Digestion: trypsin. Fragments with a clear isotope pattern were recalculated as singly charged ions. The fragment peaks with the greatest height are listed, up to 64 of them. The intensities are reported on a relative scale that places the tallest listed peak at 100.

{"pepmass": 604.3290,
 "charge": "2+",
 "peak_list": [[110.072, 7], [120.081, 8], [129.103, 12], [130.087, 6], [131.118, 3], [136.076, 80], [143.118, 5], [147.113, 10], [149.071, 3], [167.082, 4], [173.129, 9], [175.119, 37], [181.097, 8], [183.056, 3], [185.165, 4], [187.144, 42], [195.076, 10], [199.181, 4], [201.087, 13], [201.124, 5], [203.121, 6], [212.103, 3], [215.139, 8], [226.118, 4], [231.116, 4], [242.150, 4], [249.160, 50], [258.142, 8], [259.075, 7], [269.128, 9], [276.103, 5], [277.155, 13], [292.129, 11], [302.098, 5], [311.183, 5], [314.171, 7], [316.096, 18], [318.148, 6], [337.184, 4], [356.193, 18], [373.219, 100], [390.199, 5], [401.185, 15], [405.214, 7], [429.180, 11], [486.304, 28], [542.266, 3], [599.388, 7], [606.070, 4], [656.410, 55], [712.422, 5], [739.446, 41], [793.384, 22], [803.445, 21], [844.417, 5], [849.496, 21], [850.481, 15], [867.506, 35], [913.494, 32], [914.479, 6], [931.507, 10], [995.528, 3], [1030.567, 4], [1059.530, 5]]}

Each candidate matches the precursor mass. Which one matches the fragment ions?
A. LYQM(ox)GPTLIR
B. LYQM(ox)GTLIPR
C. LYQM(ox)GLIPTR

Answer: C
Matched ions (b and y): 7 for A, 7 for B and 9 for C.

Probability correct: 99%
Peaks accounted for:
ion	m/z
Y immonium	136.076
y1	175.119
a2	249.160
QM(ox) internal	276.103
b2	277.155
YQ internal	292.129
M(ox)GL internal	318.148
y3-17	356.193
y3	373.219
b3	405.214
y4	486.304
y5	599.388
y6	656.410
y7-64	739.446
y7	803.445
y8-64	867.506
y8-18	913.494
b8-18	914.479
y8	931.507
y9-64	1030.567